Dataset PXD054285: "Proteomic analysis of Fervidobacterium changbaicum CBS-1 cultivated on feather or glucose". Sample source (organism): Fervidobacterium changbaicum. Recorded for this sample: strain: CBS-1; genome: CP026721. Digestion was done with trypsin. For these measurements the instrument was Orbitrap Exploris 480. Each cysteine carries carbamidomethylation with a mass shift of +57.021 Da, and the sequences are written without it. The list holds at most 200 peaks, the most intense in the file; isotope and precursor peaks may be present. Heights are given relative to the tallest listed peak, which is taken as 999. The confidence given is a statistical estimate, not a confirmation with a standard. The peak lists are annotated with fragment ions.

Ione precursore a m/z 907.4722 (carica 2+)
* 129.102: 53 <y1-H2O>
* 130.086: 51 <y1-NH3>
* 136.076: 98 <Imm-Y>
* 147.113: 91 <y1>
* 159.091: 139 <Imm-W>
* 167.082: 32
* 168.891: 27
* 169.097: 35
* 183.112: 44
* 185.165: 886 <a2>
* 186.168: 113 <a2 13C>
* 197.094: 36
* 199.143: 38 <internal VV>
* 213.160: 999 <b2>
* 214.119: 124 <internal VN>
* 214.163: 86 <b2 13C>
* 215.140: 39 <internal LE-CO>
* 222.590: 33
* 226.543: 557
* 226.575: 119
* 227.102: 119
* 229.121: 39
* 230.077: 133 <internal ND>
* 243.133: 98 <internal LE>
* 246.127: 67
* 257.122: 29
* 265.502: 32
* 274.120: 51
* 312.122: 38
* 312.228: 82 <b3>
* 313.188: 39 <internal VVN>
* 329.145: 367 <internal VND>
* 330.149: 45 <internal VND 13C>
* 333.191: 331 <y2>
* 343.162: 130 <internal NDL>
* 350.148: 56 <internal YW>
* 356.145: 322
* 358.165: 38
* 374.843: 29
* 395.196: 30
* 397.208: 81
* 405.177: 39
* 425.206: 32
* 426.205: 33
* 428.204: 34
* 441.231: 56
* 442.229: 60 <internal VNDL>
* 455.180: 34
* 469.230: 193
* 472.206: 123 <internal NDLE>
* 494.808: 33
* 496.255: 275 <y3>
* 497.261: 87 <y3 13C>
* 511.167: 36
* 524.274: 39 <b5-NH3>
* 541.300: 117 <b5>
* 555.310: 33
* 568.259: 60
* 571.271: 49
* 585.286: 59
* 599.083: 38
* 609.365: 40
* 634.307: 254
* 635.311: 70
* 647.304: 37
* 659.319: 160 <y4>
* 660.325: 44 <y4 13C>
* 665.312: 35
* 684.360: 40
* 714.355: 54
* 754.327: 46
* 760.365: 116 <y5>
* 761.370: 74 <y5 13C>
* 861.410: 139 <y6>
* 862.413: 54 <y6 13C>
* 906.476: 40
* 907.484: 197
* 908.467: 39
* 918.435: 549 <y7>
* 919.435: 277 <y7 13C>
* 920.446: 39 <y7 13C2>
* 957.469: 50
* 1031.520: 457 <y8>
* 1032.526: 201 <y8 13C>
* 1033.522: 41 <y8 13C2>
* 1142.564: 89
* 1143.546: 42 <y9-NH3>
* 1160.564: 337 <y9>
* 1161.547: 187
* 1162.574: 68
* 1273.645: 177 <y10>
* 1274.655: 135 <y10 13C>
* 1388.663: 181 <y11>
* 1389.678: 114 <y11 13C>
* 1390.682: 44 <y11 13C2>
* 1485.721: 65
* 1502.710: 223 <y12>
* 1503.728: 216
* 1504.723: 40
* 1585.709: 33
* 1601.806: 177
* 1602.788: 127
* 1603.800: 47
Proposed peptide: LVVNDLELGTTYYWK (confidence 99%)
Modified residues: none; Calculated monoisotopic mass: 1812.9298 Da; Precursor error: +0.0 ppm; Share of listed intensity explained: 65%; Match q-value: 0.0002; Species: Fervidobacterium changbaicum; Neutral mass: 1812.930 Da